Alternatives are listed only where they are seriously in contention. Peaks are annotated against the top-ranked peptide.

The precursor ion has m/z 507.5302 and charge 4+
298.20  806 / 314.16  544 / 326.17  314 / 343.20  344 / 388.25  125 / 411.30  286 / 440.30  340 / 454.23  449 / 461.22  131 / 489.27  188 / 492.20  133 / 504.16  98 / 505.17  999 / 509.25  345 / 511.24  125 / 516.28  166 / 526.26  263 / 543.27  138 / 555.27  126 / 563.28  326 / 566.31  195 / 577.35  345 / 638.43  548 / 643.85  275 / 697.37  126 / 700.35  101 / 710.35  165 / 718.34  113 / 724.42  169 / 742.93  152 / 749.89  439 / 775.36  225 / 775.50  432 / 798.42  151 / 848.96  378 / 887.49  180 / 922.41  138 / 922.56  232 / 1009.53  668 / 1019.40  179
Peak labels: b6 (638.43); b7 (775.50); b15²⁺ (848.96); int VLAR (440.30); int PDL (326.17); b4 (411.30); y5-NH3 (526.26); b8 (922.56); b15³⁺ (566.31); b13²⁺ (742.93); y5 (543.27); b7²⁺ (388.25)
Best hit: VVVLARHFGKEFTPDLQA
Certainty: 0.90
Molecular formula: C94H147N25O25
Precursor mass error: -4.1 ppm
Matched intensity: 30%
Bond coverage: 6 of 17
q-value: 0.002
Neutral mass: 2026.092 Da
Residues whose order the peaks leave open: V1-L4, A5-R6, G9-T13, P14-D15, L16-A18

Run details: The sample was prepared from Camelus dromedarius. Sample preparation did not include digestion with a protease. Acquisition instrument: impact HD.